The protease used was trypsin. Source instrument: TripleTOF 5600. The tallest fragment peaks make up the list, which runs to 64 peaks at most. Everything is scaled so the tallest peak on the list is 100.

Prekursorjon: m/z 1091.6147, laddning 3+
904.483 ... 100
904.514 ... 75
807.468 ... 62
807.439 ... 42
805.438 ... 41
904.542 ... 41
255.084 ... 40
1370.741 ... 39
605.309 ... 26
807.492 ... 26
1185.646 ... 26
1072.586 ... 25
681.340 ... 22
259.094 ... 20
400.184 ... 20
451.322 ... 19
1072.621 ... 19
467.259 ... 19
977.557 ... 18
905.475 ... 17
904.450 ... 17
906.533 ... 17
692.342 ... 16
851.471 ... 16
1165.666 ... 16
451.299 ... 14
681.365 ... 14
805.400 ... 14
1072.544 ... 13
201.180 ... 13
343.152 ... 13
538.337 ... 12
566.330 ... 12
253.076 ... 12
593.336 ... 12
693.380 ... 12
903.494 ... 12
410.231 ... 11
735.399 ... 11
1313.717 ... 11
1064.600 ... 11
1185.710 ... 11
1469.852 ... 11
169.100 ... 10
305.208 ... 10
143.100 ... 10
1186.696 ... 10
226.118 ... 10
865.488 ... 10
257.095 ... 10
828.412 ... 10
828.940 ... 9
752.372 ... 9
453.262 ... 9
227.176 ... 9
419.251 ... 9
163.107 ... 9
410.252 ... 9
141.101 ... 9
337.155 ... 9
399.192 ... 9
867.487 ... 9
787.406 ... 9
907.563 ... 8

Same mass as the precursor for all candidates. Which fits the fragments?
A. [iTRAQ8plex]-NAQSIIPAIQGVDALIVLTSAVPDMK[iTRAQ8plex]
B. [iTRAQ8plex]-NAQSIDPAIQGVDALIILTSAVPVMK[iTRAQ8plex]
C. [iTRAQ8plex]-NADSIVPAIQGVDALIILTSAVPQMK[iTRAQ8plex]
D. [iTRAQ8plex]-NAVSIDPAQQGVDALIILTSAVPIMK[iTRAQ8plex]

Pick C, [iTRAQ8plex]-NADSIVPAIQGVDALIILTSAVPQMK[iTRAQ8plex]. Compare the matched b and y ions: 2 for A, 2 for B, 15 for C and 4 for D.

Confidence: 0.99
Labelled peaks:
305.208  intact tag
419.251  b1
451.322  y1
467.259  int PAIQG
566.330  int PAIQGV
605.309  b3
692.342  b4
693.380  y3-NH3
787.406  b5-H2O
805.438  b5
807.468  y4
904.514  b6
906.533  y5
977.557  y6
1064.600  y7
1072.586  b8
1165.666  y8
1313.717  b10
1370.741  b11
1469.852  b12